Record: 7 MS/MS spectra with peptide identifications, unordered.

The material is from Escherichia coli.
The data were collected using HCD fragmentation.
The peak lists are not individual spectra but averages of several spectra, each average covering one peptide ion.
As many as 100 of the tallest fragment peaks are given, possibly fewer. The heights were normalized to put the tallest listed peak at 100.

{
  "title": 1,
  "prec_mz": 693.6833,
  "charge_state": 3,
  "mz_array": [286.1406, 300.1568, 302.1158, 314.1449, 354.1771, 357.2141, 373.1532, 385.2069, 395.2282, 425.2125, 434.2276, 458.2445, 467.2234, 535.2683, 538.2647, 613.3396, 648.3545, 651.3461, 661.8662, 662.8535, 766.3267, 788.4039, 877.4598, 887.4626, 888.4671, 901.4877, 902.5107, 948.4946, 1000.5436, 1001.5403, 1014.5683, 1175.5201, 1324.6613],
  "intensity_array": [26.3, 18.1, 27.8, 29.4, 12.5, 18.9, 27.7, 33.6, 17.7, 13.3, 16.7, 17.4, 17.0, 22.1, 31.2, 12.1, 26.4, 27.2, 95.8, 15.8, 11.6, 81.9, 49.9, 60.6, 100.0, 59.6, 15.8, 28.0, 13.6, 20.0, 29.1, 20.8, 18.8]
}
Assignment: NAQYDALLNQATQITDATK
ID confidence: fairly confident
Other candidates: -
Elemental formula: C88H143N25O33
Cleavages seen: 6 of 18
Source protein: Probable deoxycholate-binding periplasmic protein YgiS (ygiS, Q46863)
Residues the ladder does not order: N1-Q3, Y4-Q10, T12-Q13, D16-K19
Matched peaks:
| m/z | ion |
|---|---|
| 877.4598 | y8+ |
| 314.1449 | b3+ |
| 948.4946 | y9+ |
| 648.3545 | y6+ |
| 535.2683 | y5+ |
| 434.2276 | y4+ |

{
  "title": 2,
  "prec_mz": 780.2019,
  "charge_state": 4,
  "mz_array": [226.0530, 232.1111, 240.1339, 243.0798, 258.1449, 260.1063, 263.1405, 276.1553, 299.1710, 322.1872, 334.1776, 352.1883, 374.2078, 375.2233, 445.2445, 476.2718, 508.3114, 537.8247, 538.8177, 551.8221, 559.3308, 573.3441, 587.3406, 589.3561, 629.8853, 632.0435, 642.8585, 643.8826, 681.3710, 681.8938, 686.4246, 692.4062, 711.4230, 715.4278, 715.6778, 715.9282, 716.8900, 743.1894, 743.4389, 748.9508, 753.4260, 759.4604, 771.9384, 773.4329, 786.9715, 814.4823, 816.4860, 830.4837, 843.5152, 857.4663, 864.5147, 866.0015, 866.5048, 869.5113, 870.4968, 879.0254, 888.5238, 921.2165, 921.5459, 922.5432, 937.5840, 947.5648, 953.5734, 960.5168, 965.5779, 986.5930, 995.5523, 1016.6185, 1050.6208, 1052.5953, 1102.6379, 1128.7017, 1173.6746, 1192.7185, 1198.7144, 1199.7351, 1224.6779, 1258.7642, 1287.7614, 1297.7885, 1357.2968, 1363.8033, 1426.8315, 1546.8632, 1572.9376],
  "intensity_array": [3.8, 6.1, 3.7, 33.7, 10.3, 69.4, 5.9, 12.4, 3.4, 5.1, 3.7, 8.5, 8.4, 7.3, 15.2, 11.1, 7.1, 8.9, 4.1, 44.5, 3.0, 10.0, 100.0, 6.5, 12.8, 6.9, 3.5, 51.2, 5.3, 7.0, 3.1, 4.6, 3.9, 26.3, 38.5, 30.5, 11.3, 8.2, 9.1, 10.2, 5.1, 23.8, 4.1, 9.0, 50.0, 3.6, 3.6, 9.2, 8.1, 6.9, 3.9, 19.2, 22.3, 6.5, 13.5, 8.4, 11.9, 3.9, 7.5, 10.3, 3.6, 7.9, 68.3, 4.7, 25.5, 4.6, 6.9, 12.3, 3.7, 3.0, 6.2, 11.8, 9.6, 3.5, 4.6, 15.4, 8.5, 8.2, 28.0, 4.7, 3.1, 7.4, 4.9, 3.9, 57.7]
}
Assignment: MQPGITLRDLVHAIPLYAIKQGLLTVEK
ID confidence: confident
Other candidates: -
Elemental formula: C143H241N37O38S
Cleavages seen: 15 of 27
Source protein: Aconitate hydratase B (acnB, P36683)
Residues the ladder does not order: M1-Q2, G4-I5, T6-V11, P15-Y17, K20-Q21, G22-L23, E27-K28
Matched peaks:
| m/z | ion |
|---|---|
| 260.1063 | b2+ |
| 953.5734 | y26+++ |
| 1572.9376 | y14+ |
| 786.9715 | y14++ |
| 715.6778 | y26++++ iso1 |
| 243.0798 | b2-NH3+ |
| 715.9282 | y26++++ iso2 |
| 1287.7614 | y23-NH3++ |
| 715.4278 | y26++++ |
| 759.4604 | y7+ |
| 1199.7351 | y11+ |
| 445.2445 | internal-PLYA |
| 870.4968 | y8-NH3+ |
| 276.1553 | y2+ |
| 1128.7017 | y10+ |
| 716.8900 | b13++ |
| 476.2718 | y4+ |
| 258.1449 | y2-H2O+ |
| 773.4329 | b14++ |
| 1224.6779 | b11+ |
| 879.0254 | y16++ |
| 374.2078 | internal-PLY |
| 843.5152 | y15++ |
| 947.5648 | y17++ |
| 921.5459 | y25+++ iso1 |
| 375.2233 | y3+ |
| 508.3114 | y9++ |
| 632.0435 | y17+++ |
| 995.5523 | b18++ |
| 589.3561 | y5+ |
| 869.5113 | y8-H2O+ |
| 1102.6379 | y20-NH3++ |
| 232.1111 | a2+ |
| 681.3710 | b12++ |
| 322.1872 | internal-HAI |
| 921.2165 | y25+++ |
| 864.5147 | y23+++ |
| 299.1710 | internal-QGL |
| 686.4246 | internal-PLYAIK |

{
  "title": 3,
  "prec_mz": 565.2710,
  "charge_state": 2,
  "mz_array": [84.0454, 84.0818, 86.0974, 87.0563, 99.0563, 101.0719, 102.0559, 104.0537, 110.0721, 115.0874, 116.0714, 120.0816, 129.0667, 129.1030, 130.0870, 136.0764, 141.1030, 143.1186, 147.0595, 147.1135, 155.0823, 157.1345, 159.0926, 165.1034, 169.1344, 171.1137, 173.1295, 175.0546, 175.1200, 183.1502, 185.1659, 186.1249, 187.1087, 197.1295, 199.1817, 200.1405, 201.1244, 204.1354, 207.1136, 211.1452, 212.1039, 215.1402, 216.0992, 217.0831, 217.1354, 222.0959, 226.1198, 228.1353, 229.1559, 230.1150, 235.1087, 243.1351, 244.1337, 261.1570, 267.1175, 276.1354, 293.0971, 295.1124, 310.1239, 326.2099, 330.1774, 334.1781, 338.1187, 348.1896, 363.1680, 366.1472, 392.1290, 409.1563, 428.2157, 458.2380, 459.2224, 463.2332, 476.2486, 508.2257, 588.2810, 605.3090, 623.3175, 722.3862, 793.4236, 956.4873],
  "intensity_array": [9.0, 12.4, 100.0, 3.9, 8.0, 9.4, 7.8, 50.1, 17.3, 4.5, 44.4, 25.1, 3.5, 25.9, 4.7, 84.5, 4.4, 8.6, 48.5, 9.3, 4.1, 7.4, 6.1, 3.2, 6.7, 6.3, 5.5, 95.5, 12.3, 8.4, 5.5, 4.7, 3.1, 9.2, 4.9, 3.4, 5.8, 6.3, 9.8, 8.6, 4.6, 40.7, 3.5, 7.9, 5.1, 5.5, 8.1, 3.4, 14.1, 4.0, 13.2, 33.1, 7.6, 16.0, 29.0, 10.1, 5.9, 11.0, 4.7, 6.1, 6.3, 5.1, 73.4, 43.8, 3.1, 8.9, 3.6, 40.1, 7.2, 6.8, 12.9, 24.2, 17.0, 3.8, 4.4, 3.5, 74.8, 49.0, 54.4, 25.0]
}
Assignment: (ac)-MYAVFQSGGK
ID confidence: confident
Other candidates: -
Elemental formula: C51H76N12O15S
Cleavages seen: 9 of 9
Source protein: Large ribosomal subunit protein bL21 (rplU, P0AG48)
Residues the ladder does not order: none
Matched peaks:
| m/z | ion |
|---|---|
| 136.0764 | immonium Y |
| 623.3175 | y6+ |
| 793.4236 | y8+ |
| 104.0537 | immonium M |
| 722.3862 | y7+ |
| 348.1896 | y4+ |
| 129.1030 | y1-H2O+ |
| 120.0816 | immonium F |
| 956.4873 | y9+ |
| 476.2486 | y5+ |
| 261.1570 | y3+ |
| 459.2224 | y5-NH3+ |
| 84.0818 | immonium K-NH3 |
| 101.0719 | immonium Q |
| 147.1135 | y1+ |
| 84.0454 | immonium Q-NH3 |
| 244.1337 | y3-NH3+ |
| 458.2380 | y5-H2O+ |
| 204.1354 | y2+ |
| 330.1774 | y4-H2O+ |
| 334.1781 | internal-YAV |
| 130.0870 | y1-NH3+ |
| 186.1249 | y2-H2O+ |
| 230.1150 | y5-NH3++ |
| 605.3090 | y6-H2O+ |
| 363.1680 | internal-FQS |
| 187.1087 | y2-NH3+ |

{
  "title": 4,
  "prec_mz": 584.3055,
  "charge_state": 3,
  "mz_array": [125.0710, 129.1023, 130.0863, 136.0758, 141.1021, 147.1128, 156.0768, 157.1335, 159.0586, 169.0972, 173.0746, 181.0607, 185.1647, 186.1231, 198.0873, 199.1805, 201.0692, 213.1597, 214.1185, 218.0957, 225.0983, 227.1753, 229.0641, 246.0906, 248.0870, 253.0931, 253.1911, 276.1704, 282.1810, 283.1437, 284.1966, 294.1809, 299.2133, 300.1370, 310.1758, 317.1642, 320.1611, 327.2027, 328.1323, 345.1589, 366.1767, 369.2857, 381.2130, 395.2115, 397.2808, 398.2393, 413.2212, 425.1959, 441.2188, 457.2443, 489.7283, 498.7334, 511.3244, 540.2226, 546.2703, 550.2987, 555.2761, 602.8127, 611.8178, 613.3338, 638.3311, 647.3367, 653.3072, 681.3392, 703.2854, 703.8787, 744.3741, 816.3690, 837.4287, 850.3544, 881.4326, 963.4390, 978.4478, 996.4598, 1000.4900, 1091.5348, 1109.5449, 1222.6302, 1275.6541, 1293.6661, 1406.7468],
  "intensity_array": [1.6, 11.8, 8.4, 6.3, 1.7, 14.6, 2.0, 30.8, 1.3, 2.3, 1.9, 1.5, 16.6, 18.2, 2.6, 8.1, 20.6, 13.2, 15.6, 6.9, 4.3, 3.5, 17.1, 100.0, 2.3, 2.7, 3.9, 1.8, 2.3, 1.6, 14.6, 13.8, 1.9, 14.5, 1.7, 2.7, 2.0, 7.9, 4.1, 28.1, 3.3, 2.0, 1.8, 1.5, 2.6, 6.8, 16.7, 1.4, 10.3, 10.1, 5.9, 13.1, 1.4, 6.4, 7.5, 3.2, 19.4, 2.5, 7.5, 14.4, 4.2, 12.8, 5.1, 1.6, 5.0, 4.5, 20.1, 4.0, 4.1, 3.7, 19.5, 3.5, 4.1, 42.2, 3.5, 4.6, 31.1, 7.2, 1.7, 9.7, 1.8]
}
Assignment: MNVIAILN(deam)HMGVYFK
ID confidence: confident
Other candidates: -
Elemental formula: C81H127N19O20S2
Cleavages seen: 12 of 14
Source protein: Inducible lysine decarboxylase (cadA, P0A9H3)
Residues the ladder does not order: M1-N2, G11-V12
Matched peaks:
| m/z | ion |
|---|---|
| 246.0906 | b2+ |
| 996.4598 | y8+ |
| 1109.5449 | y9+ |
| 345.1589 | b3+ |
| 744.3741 | y6+ |
| 881.4326 | y7+ |
| 555.2761 | y9++ |
| 186.1231 | internal-NV-CO |
| 229.0641 | b2-NH3+ |
| 185.1647 | internal-VI-CO |
| 214.1185 | internal-NV |
| 284.1966 | internal-VIA |
| 147.1128 | y1+ |
| 613.3338 | y5+ |
| 294.1809 | y2+ |
| 213.1597 | internal-VI |
| 498.7334 | y8++ |
| 647.3367 | y11++ |
| 129.1023 | y1-H2O+ |
| 441.2188 | y7++ |
| 457.2443 | y3+ |
| 1293.6661 | y11+ |
| 130.0863 | y1-NH3+ |
| 199.1805 | internal-IL-CO |
| 327.2027 | internal-NVI |
| 611.8178 | y10++ |
| 1222.6302 | y10+ |
| 218.0957 | a2+ |
| 398.2393 | internal-NVIA |
| 136.0758 | immonium Y |
| 703.8787 | y12++ |
| 225.0983 | internal-N(deam)H-CO |
| 328.1323 | b3-NH3+ |
| 227.1753 | internal-IL |
| 366.1767 | internal-LN(deam)H |
| 317.1642 | a3+ |
| 253.0931 | internal-N(deam)H |
| 397.2808 | internal-VIAI |
| 320.1611 | internal-GVY |
| 1406.7468 | y12+ |
| 276.1704 | y2-H2O+ |
| 425.1959 | internal-HMGV |

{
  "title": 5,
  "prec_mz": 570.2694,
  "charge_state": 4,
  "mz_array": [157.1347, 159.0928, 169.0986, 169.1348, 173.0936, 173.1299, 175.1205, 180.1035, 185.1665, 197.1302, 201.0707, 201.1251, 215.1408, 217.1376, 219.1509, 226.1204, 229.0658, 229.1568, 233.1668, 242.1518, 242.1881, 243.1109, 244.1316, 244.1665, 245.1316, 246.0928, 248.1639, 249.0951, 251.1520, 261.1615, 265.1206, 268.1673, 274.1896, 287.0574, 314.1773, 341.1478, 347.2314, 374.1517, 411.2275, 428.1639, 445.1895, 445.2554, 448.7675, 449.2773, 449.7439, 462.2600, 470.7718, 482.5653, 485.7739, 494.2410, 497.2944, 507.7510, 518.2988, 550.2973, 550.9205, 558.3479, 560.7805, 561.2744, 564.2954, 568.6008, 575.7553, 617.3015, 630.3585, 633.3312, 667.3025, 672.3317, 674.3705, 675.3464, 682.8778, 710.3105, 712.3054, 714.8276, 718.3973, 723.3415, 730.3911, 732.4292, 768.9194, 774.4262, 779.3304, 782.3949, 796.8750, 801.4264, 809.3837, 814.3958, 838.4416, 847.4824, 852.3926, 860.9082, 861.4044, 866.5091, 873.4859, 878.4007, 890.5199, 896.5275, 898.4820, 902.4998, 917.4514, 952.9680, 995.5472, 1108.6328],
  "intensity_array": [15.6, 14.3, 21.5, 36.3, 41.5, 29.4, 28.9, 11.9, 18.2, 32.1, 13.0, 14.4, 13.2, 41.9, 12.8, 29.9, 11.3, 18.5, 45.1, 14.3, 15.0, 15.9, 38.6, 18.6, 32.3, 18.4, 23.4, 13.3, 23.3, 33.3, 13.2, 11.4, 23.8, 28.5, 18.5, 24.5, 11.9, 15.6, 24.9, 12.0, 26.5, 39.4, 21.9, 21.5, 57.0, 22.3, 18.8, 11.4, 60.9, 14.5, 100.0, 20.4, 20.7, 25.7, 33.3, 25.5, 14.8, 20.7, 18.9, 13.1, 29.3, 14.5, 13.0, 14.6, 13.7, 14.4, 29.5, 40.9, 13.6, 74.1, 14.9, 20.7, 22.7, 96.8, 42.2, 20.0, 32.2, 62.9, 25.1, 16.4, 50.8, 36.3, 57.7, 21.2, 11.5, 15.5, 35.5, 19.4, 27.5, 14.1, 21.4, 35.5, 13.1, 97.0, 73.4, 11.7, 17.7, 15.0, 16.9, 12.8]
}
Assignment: MNQAIQFPDREEWDENKK
ID confidence: confident
Other candidates: -
Elemental formula: C98H148N28O33S
Cleavages seen: 9 of 17
Source protein: Uncharacterized protein YrdB (yrdB, P45795)
Residues the ladder does not order: M1-N2, P8-D9, R10-W13, E15-K18
Matched peaks:
| m/z | ion |
|---|---|
| 723.3415 | y11++ |
| 796.8750 | y12++ |
| 852.3926 | y13-NH3++ |
| 861.4044 | y13++ iso1 |
| 445.1895 | b4+ |
| 714.8276 | y11-NH3++ |
| 518.2988 | y4+ |
| 860.9082 | y13++ |
| 246.0928 | b2+ |
| 917.4514 | y14++ |
| 374.1517 | b3+ |
| 952.9680 | y15++ |
| 633.3312 | y5+ |
| 617.3015 | y9++ |
| 159.0928 | immonium W |
| 428.1639 | b4-NH3+ |
| 482.5653 | y11+++ |
| 229.0658 | b2-NH3+ |

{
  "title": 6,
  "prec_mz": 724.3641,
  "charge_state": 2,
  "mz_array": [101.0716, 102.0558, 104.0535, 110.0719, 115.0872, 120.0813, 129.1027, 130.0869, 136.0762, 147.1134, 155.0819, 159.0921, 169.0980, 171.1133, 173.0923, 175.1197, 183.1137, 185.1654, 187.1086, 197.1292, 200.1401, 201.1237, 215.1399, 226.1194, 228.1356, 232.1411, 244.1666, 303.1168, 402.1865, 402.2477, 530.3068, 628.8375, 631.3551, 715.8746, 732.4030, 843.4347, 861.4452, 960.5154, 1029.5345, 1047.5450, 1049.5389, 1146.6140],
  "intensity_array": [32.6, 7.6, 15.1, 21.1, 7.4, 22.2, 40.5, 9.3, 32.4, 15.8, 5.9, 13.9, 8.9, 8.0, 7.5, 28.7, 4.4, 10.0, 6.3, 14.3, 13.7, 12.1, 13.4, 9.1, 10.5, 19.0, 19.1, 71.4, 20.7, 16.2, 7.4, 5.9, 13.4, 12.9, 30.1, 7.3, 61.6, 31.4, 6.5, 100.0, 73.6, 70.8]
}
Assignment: (ac)-MQVSVETTQGLGR
ID confidence: confident
Other candidates: -
Elemental formula: C59H102N18O22S
Cleavages seen: 10 of 12
Source protein: Trigger factor (tig, P0A850)
Residues the ladder does not order: M1-Q2, G10-L11
Matched peaks:
| m/z | ion |
|---|---|
| 1047.5450 | y10+ |
| 1146.6140 | y11+ |
| 861.4452 | y8+ |
| 101.0716 | immonium Q |
| 960.5154 | y9+ |
| 732.4030 | y7+ |
| 175.1197 | y1+ |
| 232.1411 | y2+ |
| 402.2477 | y4+ |
| 104.0535 | immonium M |
| 200.1401 | internal-QV-CO |
| 631.3551 | y6+ |
| 228.1356 | internal-QV |
| 169.0980 | internal-VS-H2O |
| 171.1133 | internal-GL |
| 102.0558 | immonium E |
| 530.3068 | y5+ |
| 843.4347 | y8-H2O+ |
| 1029.5345 | y10-H2O+ |
| 187.1086 | internal-VS |
| 628.8375 | y12-H2O++ |

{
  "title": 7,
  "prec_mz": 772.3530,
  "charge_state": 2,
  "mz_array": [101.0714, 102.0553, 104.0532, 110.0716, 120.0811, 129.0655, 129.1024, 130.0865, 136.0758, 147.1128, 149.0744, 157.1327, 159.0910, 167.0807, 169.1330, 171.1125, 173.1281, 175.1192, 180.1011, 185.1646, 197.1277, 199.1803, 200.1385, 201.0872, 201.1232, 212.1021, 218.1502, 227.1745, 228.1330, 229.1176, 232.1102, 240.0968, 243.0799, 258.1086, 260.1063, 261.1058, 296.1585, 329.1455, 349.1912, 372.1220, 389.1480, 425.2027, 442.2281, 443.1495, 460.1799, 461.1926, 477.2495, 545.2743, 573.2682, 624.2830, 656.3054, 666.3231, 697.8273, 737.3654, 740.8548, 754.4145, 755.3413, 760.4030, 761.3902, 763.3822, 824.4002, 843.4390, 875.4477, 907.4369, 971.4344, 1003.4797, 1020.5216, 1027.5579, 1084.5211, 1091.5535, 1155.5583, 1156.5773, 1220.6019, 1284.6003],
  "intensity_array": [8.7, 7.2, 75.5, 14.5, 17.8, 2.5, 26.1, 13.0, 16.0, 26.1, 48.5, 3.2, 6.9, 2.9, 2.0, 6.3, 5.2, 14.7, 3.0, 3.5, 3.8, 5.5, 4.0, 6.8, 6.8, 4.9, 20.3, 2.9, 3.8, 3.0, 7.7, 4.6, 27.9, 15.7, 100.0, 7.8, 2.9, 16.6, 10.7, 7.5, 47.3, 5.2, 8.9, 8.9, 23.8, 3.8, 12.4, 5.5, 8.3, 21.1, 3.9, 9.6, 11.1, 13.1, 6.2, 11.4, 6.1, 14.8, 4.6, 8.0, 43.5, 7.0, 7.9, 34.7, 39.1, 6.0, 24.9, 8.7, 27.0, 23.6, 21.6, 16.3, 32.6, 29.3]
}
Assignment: MQEALM(ox)SLM(ox)QMAK
ID confidence: confident
Other candidates: -
Elemental formula: C62H110N16O21S4
Cleavages seen: 11 of 12
Source protein: Acetyl-coenzyme A carboxylase carboxyl transferase subunit beta (accD, P0A9Q5)
Residues the ladder does not order: M1-Q2
Matched peaks:
| m/z | ion |
|---|---|
| 260.1063 | b2+ |
| 104.0532 | immonium M |
| 389.1480 | b3+ |
| 824.4002 | y7+ |
| 971.4344 | y8+ |
| 907.4369 | y8-CH4SO+ |
| 1220.6019 | y11-CH4SO+ |
| 1284.6003 | y11+ |
| 243.0799 | b2-NH3+ |
| 1084.5211 | y9+ |
| 129.1024 | y1-H2O+ |
| 147.1128 | y1+ |
| 1020.5216 | y9-CH4SO+ |
| 1091.5535 | y10-CH4SO+ |
| 1155.5583 | y10+ |
| 624.2830 | y5+ |
| 218.1502 | y2+ |
| 329.1455 | internal-QEA |
| 1156.5773 | y10+ iso1 |
| 258.1086 | internal-QE |
| 760.4030 | y7-CH4SO+ |
| 737.3654 | y6+ |
| 130.0865 | y1-NH3+ |
| 477.2495 | y4+ |
| 697.8273 | y12-H2O++ |
| 349.1912 | y3+ |
| 442.2281 | internal-QEAL |
| 101.0714 | immonium Q |
| 573.2682 | b5+ |
| 261.1058 | b2+ iso1 |
| 232.1102 | a2+ |
| 372.1220 | b3-NH3+ |
| 102.0553 | immonium E |
| 201.0872 | internal-EA |
| 201.1232 | y2-NH3+ |
| 545.2743 | a5+ |
| 240.0968 | internal-QE-H2O |
| 200.1385 | y2-H2O+ |
| 656.3054 | b6-CH4SO+ |